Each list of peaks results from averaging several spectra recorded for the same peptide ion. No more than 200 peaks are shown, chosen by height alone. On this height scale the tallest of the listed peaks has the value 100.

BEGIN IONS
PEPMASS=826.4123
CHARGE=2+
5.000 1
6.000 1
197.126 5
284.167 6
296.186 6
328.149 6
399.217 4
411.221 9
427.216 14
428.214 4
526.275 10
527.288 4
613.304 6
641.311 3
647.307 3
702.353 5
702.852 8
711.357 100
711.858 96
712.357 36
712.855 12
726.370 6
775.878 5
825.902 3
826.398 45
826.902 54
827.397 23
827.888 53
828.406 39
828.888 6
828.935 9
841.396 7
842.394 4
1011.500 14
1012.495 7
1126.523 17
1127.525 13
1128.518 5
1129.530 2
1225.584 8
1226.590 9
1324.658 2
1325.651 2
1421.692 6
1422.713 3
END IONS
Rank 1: TEPVVDGLDDEVVHK, almost certain, 99%
Calculated mass: 1650.8101 Da | Backbone bonds with an ion: 9 of 14 | Stretches of unproven order: G7-L8, D10-V13, H14-K15
Ions assigned:
284.167  y2
726.370  y6
841.396  y7
1011.500  y9
1126.523  y10
1225.584  y11
613.304  y11 2+
1324.658  y12
1421.692  y13
711.357  y13 2+
775.878  y14 2+
328.149  b3
427.216  b4
526.275  b5
641.311  b6
702.353  y13-H2O 2+
702.852  y13-NH3 2+
399.217  a4
826.398  precursor 2+
197.126  internal-PV
411.221  internal-PVVD
428.214  b4 isotope
711.858  y13 2+ isotope
712.357  y13 2+ 2nd isotope
712.855  y13 2+ 3rd isotope
826.902  precursor 2+ isotope
827.397  precursor 2+ 2nd isotope
842.394  y7 isotope
1012.495  y9 isotope
1127.525  y10 isotope
1128.518  y10 2nd isotope
1129.530  y10 3rd isotope
1226.590  y11 isotope
1325.651  y12 isotope
1422.713  y13 isotope

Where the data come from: The sample was obtained from Zea mays. Fragmentation was carried out by CID.